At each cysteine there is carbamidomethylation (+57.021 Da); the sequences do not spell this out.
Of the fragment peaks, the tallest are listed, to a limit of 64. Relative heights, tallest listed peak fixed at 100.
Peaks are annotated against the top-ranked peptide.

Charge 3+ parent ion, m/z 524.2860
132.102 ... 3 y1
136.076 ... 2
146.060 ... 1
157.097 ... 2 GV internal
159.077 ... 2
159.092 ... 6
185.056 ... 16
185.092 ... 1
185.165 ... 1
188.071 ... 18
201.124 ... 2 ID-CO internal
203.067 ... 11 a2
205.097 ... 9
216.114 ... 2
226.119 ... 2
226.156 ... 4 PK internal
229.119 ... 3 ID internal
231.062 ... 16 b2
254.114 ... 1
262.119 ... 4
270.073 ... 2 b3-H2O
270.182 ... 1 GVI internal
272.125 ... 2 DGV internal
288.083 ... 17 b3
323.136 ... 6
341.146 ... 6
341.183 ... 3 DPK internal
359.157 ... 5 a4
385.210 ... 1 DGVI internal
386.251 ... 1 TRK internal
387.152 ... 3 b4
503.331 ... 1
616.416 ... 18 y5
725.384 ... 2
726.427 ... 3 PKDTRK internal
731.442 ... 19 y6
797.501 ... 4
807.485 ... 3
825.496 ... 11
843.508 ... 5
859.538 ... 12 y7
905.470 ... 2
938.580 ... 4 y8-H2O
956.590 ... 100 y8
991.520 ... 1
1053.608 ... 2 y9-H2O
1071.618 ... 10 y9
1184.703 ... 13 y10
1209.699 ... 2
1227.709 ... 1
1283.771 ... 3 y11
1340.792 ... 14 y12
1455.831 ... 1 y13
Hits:
1) DDGVIDPKDTRKVL (confidence 0.99)
Intensity explained: 72%
Bond coverage: 10 of 13
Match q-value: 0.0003
Organism: Caenorhabditis elegans
Order taken from the database: T10-V13

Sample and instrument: Organism(s): Caenorhabditis elegans. Sample details: strain: syp-4::ha(ie29); gfp::cosa-1(meIs8); genotype: HA-tagged SYP-4, GFP-tagged COSA-1; material: meiotic nuclei from germline; time: young adult (48 hours after L1); medium: peptone-enriched nematode growth medium with E. coli OP50; treatment: bait: anti-HA antibody (SYP-4::HA); extract: anti-HA immunoprecipitation, in-gel digestion. The proteins had been digested by chymotrypsin.